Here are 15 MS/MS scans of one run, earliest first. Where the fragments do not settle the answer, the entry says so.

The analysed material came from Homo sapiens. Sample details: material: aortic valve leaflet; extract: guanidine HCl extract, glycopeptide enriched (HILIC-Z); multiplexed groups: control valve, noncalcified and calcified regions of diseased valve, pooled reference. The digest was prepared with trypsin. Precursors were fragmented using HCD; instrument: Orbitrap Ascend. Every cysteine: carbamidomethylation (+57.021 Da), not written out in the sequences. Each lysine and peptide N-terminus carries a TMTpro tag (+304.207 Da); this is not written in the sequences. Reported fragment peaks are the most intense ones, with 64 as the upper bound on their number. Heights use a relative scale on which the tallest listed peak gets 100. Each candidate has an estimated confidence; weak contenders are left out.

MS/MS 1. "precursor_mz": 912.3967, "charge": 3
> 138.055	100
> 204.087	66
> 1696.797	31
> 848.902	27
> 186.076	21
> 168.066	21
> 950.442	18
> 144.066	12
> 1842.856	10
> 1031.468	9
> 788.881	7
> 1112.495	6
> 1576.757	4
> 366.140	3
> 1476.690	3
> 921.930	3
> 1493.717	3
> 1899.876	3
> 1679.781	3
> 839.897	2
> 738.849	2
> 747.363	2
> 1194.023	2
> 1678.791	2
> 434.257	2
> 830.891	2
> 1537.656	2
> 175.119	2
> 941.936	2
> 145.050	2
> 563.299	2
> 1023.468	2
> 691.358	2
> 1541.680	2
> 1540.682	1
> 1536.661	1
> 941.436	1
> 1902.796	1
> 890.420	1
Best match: EEQYN(HexNAc3Hex3Fuc1)STYR (confidence 0.90)
Precursor error: +0.7 ppm
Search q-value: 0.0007
Peak annotations: HexNAc fragment 138.055 | HexNAc 204.087 | Y1 1696.797 | Y1²⁺ 848.902 | HexNAc-H2O 186.076 | HexNAc-2H2O 168.066 | b5-H2O 950.442 | HexNAc fragment 144.066 | Y1+Fuc 1842.856 | Y3²⁺ 1031.468 | Y4²⁺ 1112.495 | HexHexNAc 366.140 | Y1+Fuc²⁺ 921.930 | Y0 1493.717 | Y2 1899.876 | Y0²⁺ 747.363 | b1 434.257 | y1 175.119 | b2 563.299 | Y2+Fuc²⁺ 1023.468 | b3 691.358

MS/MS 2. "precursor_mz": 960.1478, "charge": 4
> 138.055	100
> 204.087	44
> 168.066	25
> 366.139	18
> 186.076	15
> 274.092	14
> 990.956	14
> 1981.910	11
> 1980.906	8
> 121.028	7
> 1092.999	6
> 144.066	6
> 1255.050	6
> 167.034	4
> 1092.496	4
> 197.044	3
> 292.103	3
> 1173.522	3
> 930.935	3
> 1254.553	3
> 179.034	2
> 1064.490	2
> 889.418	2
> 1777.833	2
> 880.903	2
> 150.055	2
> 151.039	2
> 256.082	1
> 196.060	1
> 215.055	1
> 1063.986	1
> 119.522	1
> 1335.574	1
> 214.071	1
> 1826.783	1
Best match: unidentified

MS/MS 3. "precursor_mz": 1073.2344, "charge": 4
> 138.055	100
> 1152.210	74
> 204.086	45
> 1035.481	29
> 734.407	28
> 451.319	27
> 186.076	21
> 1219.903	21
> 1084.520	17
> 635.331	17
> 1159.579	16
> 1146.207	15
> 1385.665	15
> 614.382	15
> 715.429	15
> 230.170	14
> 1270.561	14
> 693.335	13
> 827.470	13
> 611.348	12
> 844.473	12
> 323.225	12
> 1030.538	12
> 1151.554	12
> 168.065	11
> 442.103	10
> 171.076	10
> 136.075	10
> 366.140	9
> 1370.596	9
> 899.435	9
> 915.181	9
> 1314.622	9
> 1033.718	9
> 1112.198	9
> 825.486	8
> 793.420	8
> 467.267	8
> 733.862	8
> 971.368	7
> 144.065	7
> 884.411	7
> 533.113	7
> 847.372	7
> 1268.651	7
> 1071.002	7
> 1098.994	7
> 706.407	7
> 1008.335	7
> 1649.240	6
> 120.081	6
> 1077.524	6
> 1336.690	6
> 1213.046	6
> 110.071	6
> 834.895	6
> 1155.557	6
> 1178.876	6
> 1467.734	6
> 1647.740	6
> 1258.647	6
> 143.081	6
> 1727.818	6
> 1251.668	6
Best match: NATYGHYAPGEEFHDVEDAETYK carrying about 1038 Da of N-glycan of unsettled composition (confidence 0.90)
Peak annotations: HexNAc fragment 138.055 | Y1³⁺ 1152.210 | HexNAc 204.086 | y15²⁺ 1035.481 | y1 451.319 | HexNAc-H2O 186.076 | Y2³⁺ 1219.903 | Y0³⁺ 1084.520 | y7 1159.579 | y2 614.382 | y3 715.429 | y4 844.473 | y6 1030.538 | HexNAc-2H2O 168.065 | immonium Y 136.075 | HexHexNAc 366.140 | Y2⁴⁺ 915.181 | b5-H2O 793.420 | HexNAc fragment 144.065 | y16²⁺ 1071.002 | immonium F 120.081 | immonium H 110.071 | y8 1258.647 | Y1²⁺ 1727.818

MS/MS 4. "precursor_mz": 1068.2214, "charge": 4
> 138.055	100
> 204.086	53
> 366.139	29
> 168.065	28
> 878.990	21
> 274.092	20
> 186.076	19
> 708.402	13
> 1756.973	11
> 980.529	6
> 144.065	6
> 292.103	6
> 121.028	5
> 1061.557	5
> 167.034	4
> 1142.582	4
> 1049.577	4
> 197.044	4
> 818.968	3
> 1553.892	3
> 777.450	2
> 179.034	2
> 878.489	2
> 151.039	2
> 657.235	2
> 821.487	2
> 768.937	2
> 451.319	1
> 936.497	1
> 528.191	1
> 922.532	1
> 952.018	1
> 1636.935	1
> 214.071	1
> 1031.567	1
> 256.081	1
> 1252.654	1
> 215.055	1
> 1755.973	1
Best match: GGN(HexNAc5Hex6Fuc1NeuAc2)VTLPCK (confidence 0.90)
Precursor error: +1.1 ppm
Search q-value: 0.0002
Peak annotations: HexNAc fragment 138.055 | HexNAc 204.086 | HexHexNAc 366.139 | HexNAc-2H2O 168.065 | Y1²⁺ 878.990 | NeuAc-H2O 274.092 | HexNAc-H2O 186.076 | y3 708.402 | Y1 1756.973 | Y2²⁺ 980.529 | HexNAc fragment 144.065 | NeuAc 292.103 | Y3²⁺ 1061.557 | Y4²⁺ 1142.582 | Y0 1553.892 | Y0²⁺ 777.450 | HexHexNAcNeuAc 657.235 | y4 821.487 | y1 451.319 | Hex2HexNAc 528.191 | y5 922.532 | Y1+Fuc²⁺ 952.018

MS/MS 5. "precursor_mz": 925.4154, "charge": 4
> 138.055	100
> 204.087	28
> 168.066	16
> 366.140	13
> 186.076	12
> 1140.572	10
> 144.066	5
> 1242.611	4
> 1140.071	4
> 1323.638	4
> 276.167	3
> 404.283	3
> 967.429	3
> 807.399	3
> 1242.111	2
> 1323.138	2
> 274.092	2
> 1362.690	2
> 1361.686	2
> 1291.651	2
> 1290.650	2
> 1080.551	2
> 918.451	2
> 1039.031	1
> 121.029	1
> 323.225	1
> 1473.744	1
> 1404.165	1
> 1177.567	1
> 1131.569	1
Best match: unidentified

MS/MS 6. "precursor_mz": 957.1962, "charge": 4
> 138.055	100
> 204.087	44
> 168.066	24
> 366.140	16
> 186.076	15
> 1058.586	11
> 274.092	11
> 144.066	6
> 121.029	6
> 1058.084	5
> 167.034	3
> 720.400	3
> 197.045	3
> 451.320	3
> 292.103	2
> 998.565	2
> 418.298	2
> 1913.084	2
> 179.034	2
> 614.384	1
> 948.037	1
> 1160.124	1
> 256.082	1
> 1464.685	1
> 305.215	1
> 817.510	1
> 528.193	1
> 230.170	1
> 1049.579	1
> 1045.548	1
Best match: not identified

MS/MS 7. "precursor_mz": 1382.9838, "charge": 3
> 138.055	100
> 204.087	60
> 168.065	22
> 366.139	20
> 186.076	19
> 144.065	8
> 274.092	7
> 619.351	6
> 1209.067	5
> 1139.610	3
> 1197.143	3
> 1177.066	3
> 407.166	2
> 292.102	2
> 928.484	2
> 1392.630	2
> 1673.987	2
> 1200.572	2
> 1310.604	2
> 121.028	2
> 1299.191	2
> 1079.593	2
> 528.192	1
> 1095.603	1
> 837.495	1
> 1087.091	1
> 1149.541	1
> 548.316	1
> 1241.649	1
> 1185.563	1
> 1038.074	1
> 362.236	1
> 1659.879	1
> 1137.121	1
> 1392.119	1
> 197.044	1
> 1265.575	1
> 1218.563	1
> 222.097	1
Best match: GWAPPDKSIIN(HexNAc5Hex4NeuAc1)ATDP picked at isotope +2 (confidence 0.90)
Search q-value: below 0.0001
Peak annotations: HexNAc fragment 138.055 | HexNAc 204.087 | HexNAc-2H2O 168.065 | HexHexNAc 366.139 | HexNAc-H2O 186.076 | HexNAc fragment 144.065 | NeuAc-H2O 274.092 | b3 619.351 | Y1²⁺ 1197.143 | NeuAc 292.102 | b6 928.484 | b10 1673.987 | Hex2HexNAc 528.192 | Y0²⁺ 1095.603 | b10²⁺ 837.495 | b2 548.316 | b14²⁺ 1038.074 | b1 362.236

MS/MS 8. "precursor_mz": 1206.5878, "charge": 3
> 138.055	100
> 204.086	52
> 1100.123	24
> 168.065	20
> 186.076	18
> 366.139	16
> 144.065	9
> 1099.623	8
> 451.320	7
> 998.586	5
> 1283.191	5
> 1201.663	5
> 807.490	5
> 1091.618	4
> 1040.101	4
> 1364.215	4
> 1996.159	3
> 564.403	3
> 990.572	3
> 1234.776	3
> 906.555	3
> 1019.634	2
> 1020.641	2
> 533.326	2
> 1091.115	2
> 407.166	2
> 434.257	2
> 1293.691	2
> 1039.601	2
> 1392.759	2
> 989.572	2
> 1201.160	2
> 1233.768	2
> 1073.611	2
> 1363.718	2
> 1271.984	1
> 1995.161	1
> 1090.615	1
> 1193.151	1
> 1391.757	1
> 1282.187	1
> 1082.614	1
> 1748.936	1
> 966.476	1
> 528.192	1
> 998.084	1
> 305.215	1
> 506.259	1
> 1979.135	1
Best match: EVN(HexNAc4Hex5)DTLLVNELK (confidence 0.90)
Precursor error: +1.5 ppm
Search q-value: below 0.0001
Peak annotations: HexNAc fragment 138.055 | HexNAc 204.086 | HexNAc-2H2O 168.065 | HexNAc-H2O 186.076 | HexHexNAc 366.139 | HexNAc fragment 144.065 | Y1²⁺ 1099.623 | y1 451.320 | Y2²⁺ M+1 1201.663 | y4 807.490 | y2 564.403 | y5 906.555 | y6 1019.634 | y6 M+1 1020.641 | b2 533.326 | b1 434.257 | Y2²⁺ 1201.160 | y8 1233.768 | Y0 1995.161 | Y3²⁺ 1282.187 | Hex2HexNAc 528.192 | Y0²⁺ 998.084 | cleaved tag 305.215

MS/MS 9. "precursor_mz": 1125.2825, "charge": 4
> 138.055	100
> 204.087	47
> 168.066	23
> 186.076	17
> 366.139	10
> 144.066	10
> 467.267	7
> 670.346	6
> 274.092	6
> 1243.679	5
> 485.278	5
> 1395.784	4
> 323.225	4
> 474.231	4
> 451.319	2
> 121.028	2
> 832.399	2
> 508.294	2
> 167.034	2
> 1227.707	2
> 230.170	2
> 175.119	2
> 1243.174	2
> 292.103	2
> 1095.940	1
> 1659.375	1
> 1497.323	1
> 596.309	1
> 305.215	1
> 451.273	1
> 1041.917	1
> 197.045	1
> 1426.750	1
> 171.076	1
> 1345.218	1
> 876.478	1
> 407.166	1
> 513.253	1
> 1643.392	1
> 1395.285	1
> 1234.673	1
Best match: unassigned

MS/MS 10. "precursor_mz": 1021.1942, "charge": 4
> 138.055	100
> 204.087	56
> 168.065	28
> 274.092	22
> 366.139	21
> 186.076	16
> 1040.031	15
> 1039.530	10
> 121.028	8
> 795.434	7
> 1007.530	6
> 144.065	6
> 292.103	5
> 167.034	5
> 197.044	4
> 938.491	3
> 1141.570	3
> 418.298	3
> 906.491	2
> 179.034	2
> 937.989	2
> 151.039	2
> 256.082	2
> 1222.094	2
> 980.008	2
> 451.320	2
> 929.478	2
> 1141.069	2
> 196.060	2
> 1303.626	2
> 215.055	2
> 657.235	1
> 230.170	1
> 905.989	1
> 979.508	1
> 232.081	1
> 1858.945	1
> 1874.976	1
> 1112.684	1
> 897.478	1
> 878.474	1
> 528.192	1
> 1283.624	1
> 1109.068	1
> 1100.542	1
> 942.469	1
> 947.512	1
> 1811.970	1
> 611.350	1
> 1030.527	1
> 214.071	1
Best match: LGN(HexNAc4Hex5NeuAc2)WSAM(ox)PSCK picked at isotope +2 (confidence 0.90)
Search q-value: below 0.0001
Peak annotations: HexNAc fragment 138.055 | HexNAc 204.087 | HexNAc-2H2O 168.065 | NeuAc-H2O 274.092 | HexHexNAc 366.139 | HexNAc-H2O 186.076 | Y1²⁺ M+1 1040.031 | Y1²⁺ 1039.530 | y4 795.434 | HexNAc fragment 144.065 | NeuAc 292.103 | Y0²⁺ M+1 938.491 | Y2²⁺ M+1 1141.570 | b1 418.298 | Y0²⁺ 937.989 | Y3²⁺ 1222.094 | y1 451.320 | Y2²⁺ 1141.069 | HexHexNAcNeuAc 657.235 | Y0 1874.976 | y5-CH4SO 878.474 | Hex2HexNAc 528.192 | y7 1100.542 | y5 942.469 | y2 611.350

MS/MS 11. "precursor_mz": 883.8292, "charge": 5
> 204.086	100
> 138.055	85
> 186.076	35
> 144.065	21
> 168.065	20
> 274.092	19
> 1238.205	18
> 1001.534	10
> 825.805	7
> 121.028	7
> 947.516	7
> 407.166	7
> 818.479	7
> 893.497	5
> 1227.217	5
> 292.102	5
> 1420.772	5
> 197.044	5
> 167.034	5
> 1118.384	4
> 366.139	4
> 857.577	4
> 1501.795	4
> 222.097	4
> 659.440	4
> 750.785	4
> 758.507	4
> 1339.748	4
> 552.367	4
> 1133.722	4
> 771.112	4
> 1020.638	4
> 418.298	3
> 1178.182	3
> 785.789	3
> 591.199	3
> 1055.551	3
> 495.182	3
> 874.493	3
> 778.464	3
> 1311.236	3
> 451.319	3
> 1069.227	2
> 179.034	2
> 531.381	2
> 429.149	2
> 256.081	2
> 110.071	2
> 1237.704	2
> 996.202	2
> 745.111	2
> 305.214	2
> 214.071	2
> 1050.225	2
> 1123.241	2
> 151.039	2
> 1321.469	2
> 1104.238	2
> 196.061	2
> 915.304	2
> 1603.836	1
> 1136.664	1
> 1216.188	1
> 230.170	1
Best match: LLQVVYLHSNN(HexNAc3Hex6NeuAc2)ITK picked at isotope +1 (confidence 0.90)
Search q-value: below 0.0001
Peak annotations: HexNAc 204.086 | HexNAc fragment 138.055 | HexNAc-H2O 186.076 | HexNAc fragment 144.065 | HexNAc-2H2O 168.065 | NeuAc-H2O 274.092 | Y1³⁺ 818.479 | Y1²⁺ 1227.217 | NeuAc 292.102 | HexHexNAc 366.139 | b5 857.577 | b3 659.440 | Y0³⁺ 750.785 | b4 758.507 | y2 552.367 | b7 1133.722 | b6 1020.638 | b1 418.298 | y1 451.319 | b2 531.381 | immonium H 110.071 | cleaved tag 305.214

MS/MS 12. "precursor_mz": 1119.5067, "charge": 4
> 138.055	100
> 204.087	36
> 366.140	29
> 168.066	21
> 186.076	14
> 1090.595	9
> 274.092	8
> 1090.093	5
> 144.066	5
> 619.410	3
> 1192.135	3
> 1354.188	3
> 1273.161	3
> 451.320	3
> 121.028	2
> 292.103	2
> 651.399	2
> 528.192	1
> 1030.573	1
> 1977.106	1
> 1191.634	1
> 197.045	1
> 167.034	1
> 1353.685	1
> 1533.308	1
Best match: no reliable match

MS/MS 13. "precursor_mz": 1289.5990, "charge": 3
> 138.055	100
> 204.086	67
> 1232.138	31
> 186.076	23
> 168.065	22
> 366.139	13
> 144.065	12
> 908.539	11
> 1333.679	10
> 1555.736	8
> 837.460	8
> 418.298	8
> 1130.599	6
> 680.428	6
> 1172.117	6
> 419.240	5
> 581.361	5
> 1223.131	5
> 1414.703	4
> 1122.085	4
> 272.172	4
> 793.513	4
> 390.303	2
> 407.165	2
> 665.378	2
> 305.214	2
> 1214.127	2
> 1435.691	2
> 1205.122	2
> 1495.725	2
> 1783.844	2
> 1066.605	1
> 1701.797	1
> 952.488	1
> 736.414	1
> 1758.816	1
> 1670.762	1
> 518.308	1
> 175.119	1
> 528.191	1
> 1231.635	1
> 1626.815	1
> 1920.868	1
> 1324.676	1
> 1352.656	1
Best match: IYVLDGTQNDTAFVFPR with an N-glycan of about 1607 Da, composition not settled (confidence 0.90)
Peak annotations: HexNAc fragment 138.055 | HexNAc 204.086 | Y1²⁺ 1232.138 | HexNAc-H2O 186.076 | HexNAc-2H2O 168.065 | HexHexNAc 366.139 | HexNAc fragment 144.065 | b5 908.539 | Y2²⁺ 1333.679 | y7 837.460 | b1 418.298 | Y0²⁺ 1130.599 | b3 680.428 | y3 419.240 | b2 581.361 | Y3²⁺ 1414.703 | y2 272.172 | b4 793.513 | a1 390.303 | y5 665.378 | cleaved tag 305.214 | Y4²⁺ 1495.725 | b7 1066.605 | y8 952.488 | y6 736.414 | y4 518.308 | y1 175.119 | Hex2HexNAc 528.191 | y12 1352.656

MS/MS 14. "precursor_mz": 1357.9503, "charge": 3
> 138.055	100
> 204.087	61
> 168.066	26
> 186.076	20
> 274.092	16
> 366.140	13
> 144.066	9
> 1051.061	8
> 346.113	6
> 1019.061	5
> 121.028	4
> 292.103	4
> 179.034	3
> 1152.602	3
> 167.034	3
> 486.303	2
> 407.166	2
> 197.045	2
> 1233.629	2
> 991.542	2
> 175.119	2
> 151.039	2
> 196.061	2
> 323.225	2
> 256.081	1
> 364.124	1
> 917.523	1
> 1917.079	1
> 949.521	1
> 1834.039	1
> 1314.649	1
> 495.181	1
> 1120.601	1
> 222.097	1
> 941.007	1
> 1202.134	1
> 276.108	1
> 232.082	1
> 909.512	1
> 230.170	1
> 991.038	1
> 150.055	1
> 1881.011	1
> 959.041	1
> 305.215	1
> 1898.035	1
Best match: no peptide assigned

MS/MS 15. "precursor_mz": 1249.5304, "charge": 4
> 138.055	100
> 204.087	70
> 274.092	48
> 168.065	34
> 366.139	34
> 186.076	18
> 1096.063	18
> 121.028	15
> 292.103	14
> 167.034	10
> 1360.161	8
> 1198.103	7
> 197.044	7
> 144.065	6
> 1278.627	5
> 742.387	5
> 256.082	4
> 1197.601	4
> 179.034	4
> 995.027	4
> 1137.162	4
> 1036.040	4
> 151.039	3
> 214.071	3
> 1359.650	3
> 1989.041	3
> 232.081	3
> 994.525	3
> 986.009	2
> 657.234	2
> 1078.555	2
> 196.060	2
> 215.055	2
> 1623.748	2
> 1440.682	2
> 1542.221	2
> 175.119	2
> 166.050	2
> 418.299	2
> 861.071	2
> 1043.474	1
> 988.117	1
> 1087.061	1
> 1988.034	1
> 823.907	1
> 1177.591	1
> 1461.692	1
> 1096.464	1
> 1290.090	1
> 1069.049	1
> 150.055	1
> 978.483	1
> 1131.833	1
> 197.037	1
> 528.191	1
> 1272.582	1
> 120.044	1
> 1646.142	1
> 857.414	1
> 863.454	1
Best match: LANLTQGEDQYYLR carrying about 3007 Da of N-glycan of unsettled composition (confidence 0.90)
Peak annotations: HexNAc fragment 138.055 | HexNAc 204.087 | NeuAc-H2O 274.092 | HexNAc-2H2O 168.065 | HexHexNAc 366.139 | HexNAc-H2O 186.076 | Y1²⁺ 1096.063 | NeuAc 292.103 | Y4²⁺ M+1 1360.161 | Y2²⁺ M+1 1198.103 | HexNAc fragment 144.065 | Y3²⁺ 1278.627 | y5 742.387 | Y2²⁺ 1197.601 | Y0²⁺ M+1 995.027 | Y4²⁺ 1359.650 | Y0 M+1 1989.041 | Y0²⁺ 994.525 | HexHexNAcNeuAc 657.234 | Y5²⁺ 1440.682 | y1 175.119 | b1 418.299 | y8 1043.474 | Y0 1988.034 | Hex2HexNAc 528.191 | y10 1272.582 | y6 857.414